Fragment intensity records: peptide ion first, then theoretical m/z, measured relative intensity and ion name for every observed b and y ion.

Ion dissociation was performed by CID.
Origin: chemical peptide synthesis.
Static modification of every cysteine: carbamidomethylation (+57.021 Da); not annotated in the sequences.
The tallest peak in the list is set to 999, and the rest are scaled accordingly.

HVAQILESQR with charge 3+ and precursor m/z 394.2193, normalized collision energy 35
    662.40 <80> [b6]
    632.34 <140> [y5]
    549.31 <759> [b5]
    519.25 <929> [y4]
    503.77 <20> [b9++]
    439.74 <30> [b8++]
    437.24 <50> [y7++]
    436.23 <210> [b4]
    373.21 <60> [y6++]
    331.70 <999> [b6++]
    316.67 <250> [y5++]
    308.17 <60> [b3]
    303.18 <30> [y2]
    275.16 <150> [b5++]
    260.13 <40> [y4++]
    218.62 <20> [b4++]
    175.12 <70> [y1]

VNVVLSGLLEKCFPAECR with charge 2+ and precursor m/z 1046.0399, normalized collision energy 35
    1916.96 <20> [b17]
    1778.89 <40> [y15]
    1756.93 <90> [b16]
    1679.82 <270> [y14]
    1627.89 <30> [b15]
    1566.74 <509> [y13]
    1479.71 <400> [y12]
    1459.80 <230> [b13]
    1422.69 <160> [y11]
    1312.73 <170> [b12]
    1309.60 <589> [y10]
    1196.52 <699> [y9]
    1152.70 <30> [b11]
    1067.48 <749> [y8]
    1024.60 <220> [b10]
    996.51 <120> [y17++]
    958.98 <20> [b17++]
    939.38 <999> [y7]
    895.56 <130> [b9]
    889.95 <140> [y15++]
    878.97 <70> [b16++]
    840.42 <260> [y14++]
    783.87 <130> [y13++]
    782.48 <170> [b8]
    779.35 <420> [y6]
    778.93 <10> [b14++]
    740.36 <80> [y12++]
    711.85 <20> [y11++]
    669.39 <60> [b7]
    656.87 <10> [b12++]
    655.30 <20> [y10++]
    632.28 <579> [y5]
    612.37 <30> [b6]
    535.23 <40> [y4]
    525.34 <60> [b5]
    464.19 <40> [y3]
    412.26 <50> [b4]
    335.15 <150> [y2]
    313.19 <70> [b3]

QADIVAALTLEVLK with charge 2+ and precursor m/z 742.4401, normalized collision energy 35
    1355.81 <60> [y13]
    1284.78 <220> [y12]
    1224.68 <80> [b12]
    1169.75 <240> [y11]
    1125.61 <40> [b11]
    1056.67 <460> [y10]
    996.57 <140> [b10]
    957.60 <999> [y9]
    886.56 <500> [y8]
    883.49 <220> [b9]
    815.52 <839> [y7]
    782.44 <140> [b8]
    702.44 <959> [y6]
    678.41 <260> [y13++]
    669.36 <440> [b7]
    642.89 <160> [y12++]
    601.39 <519> [y5]
    598.32 <220> [b6]
    585.38 <400> [y11++]
    528.84 <120> [y10++]
    527.28 <220> [b5]
    488.31 <440> [y4]
    479.30 <20> [y9++]
    428.21 <260> [b4]
    408.27 <20> [y7++]
    359.27 <100> [y3]
    315.13 <140> [b3]
    260.20 <60> [y2]

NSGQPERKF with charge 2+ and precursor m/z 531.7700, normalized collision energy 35
    897.45 <50> [b8]
    861.46 <50> [y7]
    804.44 <30> [y6]
    769.36 <40> [b7]
    676.38 <999> [y5]
    613.26 <90> [b6]
    484.22 <70> [b5]
    474.75 <200> [y8++]
    450.28 <140> [y3]
    449.23 <180> [b8++]
    431.23 <280> [y7++]
    387.16 <100> [b4]
    385.18 <30> [b7++]
    338.69 <20> [y5++]
    294.18 <20> [y2]
    259.10 <40> [b3]
    202.08 <90> [b2]
    166.09 <40> [y1]

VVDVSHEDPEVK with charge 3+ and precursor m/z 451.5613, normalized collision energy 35
    627.30 <90> [y11++]
    577.77 <999> [y10++]
    554.25 <20> [b10++]
    520.26 <30> [y9++]
    472.28 <50> [y4]
    470.72 <20> [y8++]
    441.20 <10> [b8++]
    427.21 <20> [y7++]
    246.18 <30> [y2]
    199.14 <80> [b2]

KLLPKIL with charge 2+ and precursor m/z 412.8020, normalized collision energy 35
    696.50 <999> [y6]
    693.50 <320> [b6]
    583.42 <859> [y5]
    580.42 <829> [b5]
    470.33 <979> [y4]
    452.32 <260> [b4]
    373.28 <90> [y3]
    355.27 <539> [b3]
    348.75 <20> [y6++]
    347.25 <719> [b6++]
    292.21 <20> [y5++]
    290.71 <70> [b5++]
    245.19 <490> [y2]
    242.19 <150> [b2]
    226.67 <320> [b4++]
    132.10 <120> [y1]

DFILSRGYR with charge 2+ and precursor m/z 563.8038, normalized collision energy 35
    952.49 <50> [b8]
    751.42 <20> [y6]
    732.40 <20> [b6]
    638.34 <10> [y5]
    506.29 <999> [y8++]
    432.76 <30> [y7++]
    395.20 <40> [y3]
    376.19 <50> [b3]
    263.10 <60> [b2]
    175.12 <20> [y1]

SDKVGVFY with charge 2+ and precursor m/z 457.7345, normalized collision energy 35
    827.43 <20> [y7]
    733.39 <999> [b7]
    712.40 <380> [y6]
    586.32 <789> [b6]
    584.31 <200> [y5]
    487.25 <50> [b5]
    485.24 <90> [y4]
    430.23 <290> [b4]
    428.22 <40> [y3]
    367.20 <150> [b7++]
    331.16 <80> [b3]
    329.15 <889> [y2]
    203.07 <140> [b2]
    182.08 <569> [y1]

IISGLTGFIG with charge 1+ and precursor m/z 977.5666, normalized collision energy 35
    902.53 <999> [b9]
    789.45 <769> [b8]
    751.40 <100> [y8]
    664.37 <40> [y7]
    642.38 <40> [b7]
    585.36 <40> [b6]
    494.26 <30> [y5]
    484.31 <30> [b5]
    371.23 <10> [b4]

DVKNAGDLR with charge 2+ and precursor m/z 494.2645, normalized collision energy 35
    813.41 <10> [b8]
    773.43 <80> [y7]
    700.33 <140> [b7]
    645.33 <509> [y6]
    585.30 <20> [b6]
    531.29 <180> [y5]
    528.28 <40> [b5]
    460.25 <120> [y4]
    457.24 <50> [b4]
    436.75 <999> [y8++]
    407.21 <10> [b8++]
    403.23 <10> [y3]
    387.22 <569> [y7++]
    343.20 <20> [b3]
    288.20 <280> [y2]
    229.12 <30> [b4++]
    215.10 <10> [b2]
    175.12 <30> [y1]

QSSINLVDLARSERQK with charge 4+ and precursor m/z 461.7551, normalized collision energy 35
    714.90 <41> [y12++]
    657.88 <122> [y11++]
    643.34 <122> [b6]
    601.34 <581> [y10++]
    572.65 <51> [y15+++]
    566.64 <41> [b15+++]
    551.80 <999> [y9++]
    543.64 <153> [y14+++]
    530.26 <61> [b5]
    514.63 <41> [y13+++]
    494.29 <82> [y8++]
    476.94 <336> [y12+++]
    438.92 <204> [y11+++]
    437.75 <61> [y7++]
    401.23 <306> [y10+++]
    368.20 <71> [y9+++]
    329.86 <20> [y8+++]
    216.10 <10> [b2]

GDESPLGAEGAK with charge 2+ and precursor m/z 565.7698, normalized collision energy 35
    984.43 <50> [b11]
    958.48 <40> [y10]
    913.39 <20> [b10]
    856.37 <40> [b9]
    829.44 <300> [y9]
    742.41 <999> [y8]
    727.33 <70> [b8]
    656.29 <30> [b7]
    645.36 <50> [y7]
    599.27 <110> [b6]
    537.26 <110> [y11++]
    532.27 <280> [y6]
    486.18 <20> [b5]
    479.75 <110> [y10++]
    475.25 <70> [y5]
    415.22 <50> [y9++]
    404.21 <110> [y4]
    389.13 <240> [b4]
    371.71 <150> [y8++]
    302.10 <50> [b3]
    275.17 <50> [y3]
    218.15 <20> [y2]
    173.06 <50> [b2]

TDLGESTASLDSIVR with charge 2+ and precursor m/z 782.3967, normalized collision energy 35
    1389.67 <70> [b14]
    1347.71 <30> [y13]
    1290.61 <60> [b13]
    1234.63 <320> [y12]
    1177.61 <170> [y11]
    1090.49 <170> [b11]
    1048.56 <939> [y10]
    975.46 <110> [b10]
    961.53 <470> [y9]
    862.38 <110> [b9]
    860.48 <689> [y8]
    789.45 <999> [y7]
    775.35 <70> [b8]
    731.87 <30> [y14++]
    704.31 <190> [b7]
    702.41 <330> [y6]
    674.36 <639> [y13++]
    617.82 <20> [y12++]
    603.26 <120> [b6]
    589.33 <529> [y5]
    524.79 <10> [y10++]
    516.23 <330> [b5]
    474.30 <320> [y4]
    387.19 <110> [b4]
    330.17 <50> [b3]
    274.19 <90> [y2]